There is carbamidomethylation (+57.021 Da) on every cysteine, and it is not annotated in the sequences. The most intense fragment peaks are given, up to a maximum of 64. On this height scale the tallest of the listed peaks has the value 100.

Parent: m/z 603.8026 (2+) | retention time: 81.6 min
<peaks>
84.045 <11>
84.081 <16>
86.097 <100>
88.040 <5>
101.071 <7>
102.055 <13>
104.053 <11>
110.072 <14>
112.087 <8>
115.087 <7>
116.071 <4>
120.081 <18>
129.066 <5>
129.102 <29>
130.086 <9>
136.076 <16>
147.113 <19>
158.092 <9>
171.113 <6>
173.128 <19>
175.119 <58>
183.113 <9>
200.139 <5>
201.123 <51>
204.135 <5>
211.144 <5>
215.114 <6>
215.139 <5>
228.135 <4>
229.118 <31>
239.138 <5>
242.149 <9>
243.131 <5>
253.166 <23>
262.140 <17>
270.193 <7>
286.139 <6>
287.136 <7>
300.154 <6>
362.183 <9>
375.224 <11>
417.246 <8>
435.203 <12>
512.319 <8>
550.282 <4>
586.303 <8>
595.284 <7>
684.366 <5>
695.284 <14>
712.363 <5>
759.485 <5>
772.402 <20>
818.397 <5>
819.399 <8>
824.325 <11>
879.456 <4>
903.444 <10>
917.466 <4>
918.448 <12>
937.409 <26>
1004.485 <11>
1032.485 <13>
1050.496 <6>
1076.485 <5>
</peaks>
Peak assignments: 175.119 [y1 +R], 435.203 [y3 +ME], 695.284 [y5 +ME], 824.325 [y6 +E], 937.409 [y7 +L], 270.193 [b2 +LR], 512.319 [b4 +LE], 772.402 [b6 +ME], 903.444 [b7 +M], 1032.485 [b8 +E], 158.092 [y1-NH3], 287.136 [y2-NH3], 1076.485 [y8-NH3], 253.166 [b2-NH3], 1004.485 [a8], 595.284 [precursor-NH3++], 84.045 [imm. E-H2O], 86.097 [imm. L/I], 102.055 [imm. E], 104.053 [imm. M], 112.087 [imm. R-NH3]
Peptide matches:
1. LRLEMEMER 0.99
Formula: C49H87N15O16S2
Mass error: +0.8 ppm
Cleavages seen: 6 of 8
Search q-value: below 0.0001
From protein: Unconventional myosin-XVIIIa (Myo18a, Q9JMH9)
Location: 1569-1577
Residues whose order the peaks leave open: L1-R2, M5-E6

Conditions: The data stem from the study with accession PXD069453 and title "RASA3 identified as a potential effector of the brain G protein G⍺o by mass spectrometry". The origin of the sample is Mus musculus. Recorded for this sample: material: whole brain lysate immunoprecipitate; treatment: anti-Gαo IP, GTPγS; dose: 100 µM nucleotide; extract: gel plug in-gel tryptic digest. The proteins underwent trypsin digestion. Acquired on Q Exactive Plus.